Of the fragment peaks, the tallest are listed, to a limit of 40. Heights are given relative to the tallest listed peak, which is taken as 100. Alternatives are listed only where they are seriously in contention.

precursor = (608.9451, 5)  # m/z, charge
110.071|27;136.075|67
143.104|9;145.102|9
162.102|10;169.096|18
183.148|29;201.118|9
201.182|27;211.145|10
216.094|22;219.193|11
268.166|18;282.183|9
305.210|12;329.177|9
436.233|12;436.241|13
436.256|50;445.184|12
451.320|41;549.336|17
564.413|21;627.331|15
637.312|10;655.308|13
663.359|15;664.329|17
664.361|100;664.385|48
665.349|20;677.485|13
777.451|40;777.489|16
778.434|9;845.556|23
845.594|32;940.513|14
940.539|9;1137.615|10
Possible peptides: {"(+304.21)-MLDLYSQISSVPIGYSHPALLK(+304.21)": 0.90}
Modified residues: an iTRAQ 8-plex tag on the N-terminus and an iTRAQ 8-plex tag on K22; Elemental formula: C126[13C]14H226N32[15N]2O38S; Calculated monoisotopic mass: 3039.6928 Da; Precursor mass error: -1.2 ppm; Intensity explained: 56%; Bond coverage: 8 of 21; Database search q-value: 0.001; Neutral mass: 3039.689 Da
Fragment ions: immonium H (110.071); immonium Y (136.075); int(PA) (169.096); int(PI-CO) (183.148); int(PI) (211.145); int(PIG) (268.166); int(PAL) (282.183); b(1) (436.256); int(GYSH) (445.184); y(1) (451.320); b(2) (549.336); y(2) (564.413); b(3) (664.361); y(3) (677.485); b(4) (777.451); b(5) (940.513)

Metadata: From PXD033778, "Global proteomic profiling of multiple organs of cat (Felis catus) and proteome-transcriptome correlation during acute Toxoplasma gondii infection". The sample derives from Felis catus. Sample details: time: 7 days post-infection. Digestion of the proteins employed trypsin. Which instrument? TripleTOF 5600.